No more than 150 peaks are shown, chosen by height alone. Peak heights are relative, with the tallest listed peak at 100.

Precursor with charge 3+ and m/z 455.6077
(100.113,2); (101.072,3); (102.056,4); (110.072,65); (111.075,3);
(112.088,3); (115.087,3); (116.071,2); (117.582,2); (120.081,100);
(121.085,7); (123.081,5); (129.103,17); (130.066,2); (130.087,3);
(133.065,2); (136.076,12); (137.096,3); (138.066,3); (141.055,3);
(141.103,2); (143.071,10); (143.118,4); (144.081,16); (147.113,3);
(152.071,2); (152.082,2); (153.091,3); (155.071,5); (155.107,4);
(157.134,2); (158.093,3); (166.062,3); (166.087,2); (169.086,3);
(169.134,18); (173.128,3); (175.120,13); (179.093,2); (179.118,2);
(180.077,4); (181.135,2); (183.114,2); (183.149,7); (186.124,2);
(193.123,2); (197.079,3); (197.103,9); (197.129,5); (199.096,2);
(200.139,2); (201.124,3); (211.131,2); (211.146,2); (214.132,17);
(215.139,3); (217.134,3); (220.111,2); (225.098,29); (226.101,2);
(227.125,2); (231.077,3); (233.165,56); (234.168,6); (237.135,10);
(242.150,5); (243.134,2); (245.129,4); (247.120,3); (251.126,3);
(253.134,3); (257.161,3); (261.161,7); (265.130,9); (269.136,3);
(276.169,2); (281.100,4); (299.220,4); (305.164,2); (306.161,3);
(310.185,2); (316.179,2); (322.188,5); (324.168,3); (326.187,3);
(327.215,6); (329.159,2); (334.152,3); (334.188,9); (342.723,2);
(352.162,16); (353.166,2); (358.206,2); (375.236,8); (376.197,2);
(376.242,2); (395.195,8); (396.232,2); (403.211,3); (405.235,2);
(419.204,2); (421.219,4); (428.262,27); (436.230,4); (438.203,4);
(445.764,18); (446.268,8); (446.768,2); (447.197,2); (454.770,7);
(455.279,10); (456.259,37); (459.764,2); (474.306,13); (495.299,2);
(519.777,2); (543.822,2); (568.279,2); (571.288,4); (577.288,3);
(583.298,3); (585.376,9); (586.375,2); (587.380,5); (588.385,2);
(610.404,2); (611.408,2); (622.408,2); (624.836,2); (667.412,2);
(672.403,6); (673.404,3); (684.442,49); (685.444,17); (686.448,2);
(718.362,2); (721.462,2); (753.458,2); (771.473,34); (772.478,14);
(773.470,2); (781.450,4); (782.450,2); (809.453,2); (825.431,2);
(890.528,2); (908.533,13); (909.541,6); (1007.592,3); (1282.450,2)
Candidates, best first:
* IFPVHSPIVTRV, 99%
Modified residues: none
Chemical formula: C65H105N17O15
Explained intensity: 56%
Bonds covered: 8 of 11
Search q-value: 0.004
Protein match: Large ribosomal subunit protein bL19 (rplS, A0A0K2GG95)
Protein positions: 72-83
Taxon: Nitrospira moscoviensis
Precursor neutral mass: 1363.801 Da
Specificity: one end was not made by the enzyme
Residues the ladder does not order: I1-F2, T10-V12
Assignments:
immonium H	110.072
immonium H isotope	111.075
immonium R-NH3	112.088
immonium F	120.081
immonium F isotope	121.085
int(PV-CO)	169.134
int(VT-CO)	173.128
y3-H2O²⁺	179.118
int(VT-H2O)	183.114
int(PI-CO)	183.149
int(HS-CO)	197.103
int(PV)	197.129
int(VT)	201.124
int(PI)	211.146
int(FP-CO)	217.134
int(HS)	225.098
int(HS) isotope	226.101
a2	233.165
a2 isotope	234.168
int(VH)	237.135
int(FP)	245.129
y2-NH3	257.161
b2	261.161
int(VHS)	324.168
int(PVH)	334.188
y6²⁺	342.723
b3	358.206
y3	375.236
y3 isotope	376.242
int(PVHS)	421.219
y8-H2O²⁺	445.764
y8-H2O²⁺ isotope	446.268
y8-H2O²⁺ 2nd isotope	446.768
y4	474.306
y9-H2O²⁺	495.299
y10-H2O²⁺	543.822
y5	587.380
y5 isotope	588.385
y6-NH3	667.412
y6	684.442
y6 isotope	685.444
y6 2nd isotope	686.448
y7-H2O	753.458
y7	771.473
y7 isotope	772.478
y8-H2O	890.528
y8	908.533
y8 isotope	909.541
y9	1007.592

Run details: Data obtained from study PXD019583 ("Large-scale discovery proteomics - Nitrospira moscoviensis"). The biological source of the sample is Nitrospira moscoviensis. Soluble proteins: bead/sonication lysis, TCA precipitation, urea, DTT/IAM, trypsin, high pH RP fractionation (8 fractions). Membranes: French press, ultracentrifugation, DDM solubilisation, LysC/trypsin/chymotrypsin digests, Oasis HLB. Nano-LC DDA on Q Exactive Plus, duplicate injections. The digestion used trypsin.